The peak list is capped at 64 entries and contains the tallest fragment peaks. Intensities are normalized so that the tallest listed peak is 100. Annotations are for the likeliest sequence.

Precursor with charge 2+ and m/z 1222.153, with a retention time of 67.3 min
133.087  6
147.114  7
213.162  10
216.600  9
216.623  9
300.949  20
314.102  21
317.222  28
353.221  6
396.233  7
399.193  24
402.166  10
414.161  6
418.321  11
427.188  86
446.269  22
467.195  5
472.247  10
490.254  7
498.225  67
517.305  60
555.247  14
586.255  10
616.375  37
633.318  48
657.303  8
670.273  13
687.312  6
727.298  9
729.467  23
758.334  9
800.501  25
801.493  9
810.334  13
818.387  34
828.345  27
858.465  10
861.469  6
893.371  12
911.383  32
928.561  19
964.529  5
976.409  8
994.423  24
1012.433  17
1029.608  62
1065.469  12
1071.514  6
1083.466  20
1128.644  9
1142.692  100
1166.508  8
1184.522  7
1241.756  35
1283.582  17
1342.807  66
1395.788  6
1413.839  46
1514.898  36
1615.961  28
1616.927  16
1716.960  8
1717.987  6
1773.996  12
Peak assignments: 147.11 [y1 +K], 317.22 [y3 +GL], 446.27 [y4 +E], 517.31 [y5 +A], 616.38 [y6 +V], 729.47 [y7 +I], 800.50 [y8 +A], 928.56 [y9 +Q], 1029.61 [y10 +T], 1142.69 [y11 +L], 1241.76 [y12 +V], 1342.81 [y13 +T], 1413.84 [y14 +A], 1514.90 [y15 +T], 1615.96 [y16 +T], 314.10 [b3 +TN(-nh3)D], 427.19 [b4 +I], 498.23 [b5 +A], 555.25 [b6 +G], 670.27 [b7 +D], 727.30 [b8 +G], 828.35 [b9 +T], 964.53 [y20-H2O^2+], 810.33 [b9-H2O], 911.38 [b10-H2O], 1012.43 [b11-H2O], 1083.47 [b12-H2O], 1184.52 [b13-H2O], 1283.58 [b14-H2O], 399.19 [a4], 213.16 [int(VL)]
Call: TN(-nh3)DIAGDGTTTATVLTQAIVAEGLK
Posterior probability: 0.70
Alternatives: none of these (0.30)

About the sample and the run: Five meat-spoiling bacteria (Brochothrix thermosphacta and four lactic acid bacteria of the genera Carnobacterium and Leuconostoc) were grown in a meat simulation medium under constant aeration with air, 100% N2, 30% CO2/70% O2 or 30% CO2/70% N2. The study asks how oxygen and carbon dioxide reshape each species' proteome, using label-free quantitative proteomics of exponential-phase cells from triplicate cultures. Sample conditions: material: bacterial cells; medium: meat simulation medium; time: exponential growth phase. The proteins had been digested by trypsin. The instrument in this experiment was Q Exactive HF-X; ions were fragmented by HCD.